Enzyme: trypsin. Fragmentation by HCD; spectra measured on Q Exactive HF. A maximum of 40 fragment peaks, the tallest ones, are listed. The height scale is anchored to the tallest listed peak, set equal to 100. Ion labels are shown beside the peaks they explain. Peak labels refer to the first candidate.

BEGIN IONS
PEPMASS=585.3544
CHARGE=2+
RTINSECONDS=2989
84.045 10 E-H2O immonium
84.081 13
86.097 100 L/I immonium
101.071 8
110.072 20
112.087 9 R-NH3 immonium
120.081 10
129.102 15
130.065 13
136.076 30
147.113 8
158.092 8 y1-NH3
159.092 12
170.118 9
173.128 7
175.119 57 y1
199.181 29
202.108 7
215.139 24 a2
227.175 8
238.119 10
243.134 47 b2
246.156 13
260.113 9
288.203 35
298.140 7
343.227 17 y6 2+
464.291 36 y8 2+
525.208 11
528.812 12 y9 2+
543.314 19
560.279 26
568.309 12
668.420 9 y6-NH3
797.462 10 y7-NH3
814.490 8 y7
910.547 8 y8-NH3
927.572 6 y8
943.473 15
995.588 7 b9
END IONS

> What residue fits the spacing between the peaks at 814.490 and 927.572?
Difference 113.082, in line with leucine or isoleucine (L/I) (residue mass 113.084).

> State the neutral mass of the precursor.
That works out to 1168.694 Da: (m/z − 1.00728) × 2.

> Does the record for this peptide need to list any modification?
No modification to report.

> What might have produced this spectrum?
IEIEAIAVRR
Estimated confidence: very strong, 99%

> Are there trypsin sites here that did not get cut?
n = 1; after R9.

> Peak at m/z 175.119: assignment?
Ion: y1. m/z: 175.119. Corresponds to the last residue (R), charge 1+.

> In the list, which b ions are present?
b2 and b9.